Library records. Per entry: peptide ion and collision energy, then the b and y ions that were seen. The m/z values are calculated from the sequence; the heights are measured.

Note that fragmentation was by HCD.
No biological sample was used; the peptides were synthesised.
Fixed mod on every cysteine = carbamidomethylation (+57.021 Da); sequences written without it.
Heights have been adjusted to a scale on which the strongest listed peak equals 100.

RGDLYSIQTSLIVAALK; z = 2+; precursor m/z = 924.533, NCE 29
BEGIN PEAKS
mass:147.11 i:46.1 ion:y1
mass:260.20 i:61.5 ion:y2
mass:329.16 i:30.8 ion:b3
mass:331.23 i:38.5 ion:y3
mass:402.27 i:46.1 ion:y4
mass:467.24 i:15.4 ion:b8^2+
mass:501.34 i:15.4 ion:y5
mass:517.77 i:15.4 ion:b9^2+
mass:561.28 i:15.4 ion:b10^2+
mass:614.42 i:7.7 ion:y6
mass:617.82 i:53.9 ion:b11^2+
mass:674.37 i:100.0 ion:b12^2+
mass:723.90 i:69.2 ion:b13^2+
mass:759.42 i:46.1 ion:b14^2+
mass:794.94 i:15.4 ion:b15^2+
mass:933.48 i:7.7 ion:b8
mass:1034.53 i:7.7 ion:b9
mass:1121.56 i:15.4 ion:b10
mass:1234.64 i:61.5 ion:b11
mass:1347.73 i:38.5 ion:b12
mass:1446.80 i:23.1 ion:b13
mass:1517.83 i:23.1 ion:b14
mass:1519.91 i:7.7 ion:y14
mass:1588.87 i:30.8 ion:b15
mass:1701.95 i:23.1 ion:b16
END PEAKS

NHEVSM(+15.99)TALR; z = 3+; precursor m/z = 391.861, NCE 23
BEGIN PEAKS
mass:175.12 i:14.0 ion:y1
mass:180.12 i:2.0 ion:y3^2+
mass:230.65 i:5.0 ion:y4^2+
mass:252.11 i:26.0 ion:b2
mass:284.13 i:7.0 ion:b5^2+
mass:288.20 i:53.0 ion:y2
mass:304.17 i:5.0 ion:y5^2+
mass:347.68 i:3.0 ion:y6^2+
mass:357.65 i:4.0 ion:b6^2+
mass:359.24 i:70.0 ion:y3
mass:381.15 i:36.0 ion:b3
mass:408.17 i:4.0 ion:b7^2+
mass:460.29 i:100.0 ion:y4
mass:480.22 i:55.0 ion:b4
mass:567.25 i:27.0 ion:b5
mass:607.32 i:8.0 ion:y5
mass:694.36 i:2.0 ion:y6
mass:714.29 i:7.0 ion:b6
mass:815.34 i:2.0 ion:b7
END PEAKS

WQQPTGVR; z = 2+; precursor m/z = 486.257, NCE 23
BEGIN PEAKS
mass:175.12 i:4.0 ion:y1
mass:315.15 i:55.0 ion:b2
mass:329.19 i:2.0 ion:y6^2+
mass:331.21 i:2.0 ion:y3
mass:393.22 i:6.0 ion:y7^2+
mass:443.20 i:24.0 ion:b3
mass:529.31 i:72.0 ion:y5
mass:657.37 i:100.0 ion:y6
mass:785.43 i:11.0 ion:y7
END PEAKS

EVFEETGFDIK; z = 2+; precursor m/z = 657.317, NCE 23
BEGIN PEAKS
mass:147.11 i:15.0 ion:y1
mass:229.12 i:54.0 ion:b2
mass:260.20 i:21.0 ion:y2
mass:375.22 i:16.0 ion:y3
mass:376.19 i:10.0 ion:b3
mass:469.73 i:4.0 ion:y8^2+
mass:505.23 i:8.0 ion:b4
mass:522.29 i:8.0 ion:y4
mass:543.26 i:77.0 ion:y9^2+
mass:579.31 i:42.0 ion:y5
mass:592.80 i:3.0 ion:y10^2+
mass:634.27 i:6.0 ion:b5
mass:680.36 i:63.0 ion:y6
mass:735.32 i:3.0 ion:b6
mass:809.40 i:74.0 ion:y7
mass:938.45 i:60.0 ion:y8
mass:1054.44 i:3.0 ion:b9
mass:1085.52 i:100.0 ion:y9
mass:1167.52 i:2.0 ion:b10
END PEAKS